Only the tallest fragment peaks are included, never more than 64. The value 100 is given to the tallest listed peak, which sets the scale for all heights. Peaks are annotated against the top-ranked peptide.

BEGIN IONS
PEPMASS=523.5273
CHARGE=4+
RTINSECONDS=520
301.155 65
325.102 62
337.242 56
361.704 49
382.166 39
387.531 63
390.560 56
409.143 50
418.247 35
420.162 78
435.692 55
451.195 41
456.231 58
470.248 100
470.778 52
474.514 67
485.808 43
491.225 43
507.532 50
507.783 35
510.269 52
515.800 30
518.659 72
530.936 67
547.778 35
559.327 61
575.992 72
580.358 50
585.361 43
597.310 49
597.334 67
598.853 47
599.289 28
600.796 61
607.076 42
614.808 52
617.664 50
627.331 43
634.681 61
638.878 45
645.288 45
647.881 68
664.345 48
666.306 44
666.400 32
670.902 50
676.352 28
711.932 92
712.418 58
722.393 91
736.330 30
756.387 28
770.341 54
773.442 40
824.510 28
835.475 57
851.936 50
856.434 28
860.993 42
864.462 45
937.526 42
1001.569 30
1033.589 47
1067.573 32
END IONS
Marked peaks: [(722.39, "y6"), (634.68, "y16^3"), (835.48, "y7"), (361.70, "y6^2"), (1033.59, "y9"), (773.44, "y13^2"), (418.25, "y7^2"), (676.35, "b11-18^2")]
Suggested sequence: (ac)-M(ox)NNQKQQKPTLSGQRFK
Confidence: 90%
Modifications: acetylation on the N-terminus and oxidation on M1
Molecular formula: C88H147N29O28S
Calculated monoisotopic mass: 2090.0691 Da
Error: +5.2 ppm
Bonds covered: 5 of 16
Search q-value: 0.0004
Residues whose order the peaks leave open: N2-Q4, K5-K8, P9-T10, S12-K17

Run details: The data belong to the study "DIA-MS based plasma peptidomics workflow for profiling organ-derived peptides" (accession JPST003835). Sample species: Mus musculus. Experimental condition: material: liver; extract: endogenous peptide extract. Take into account that no protease digestion was applied to these peptides. Data acquired on timsTOF HT.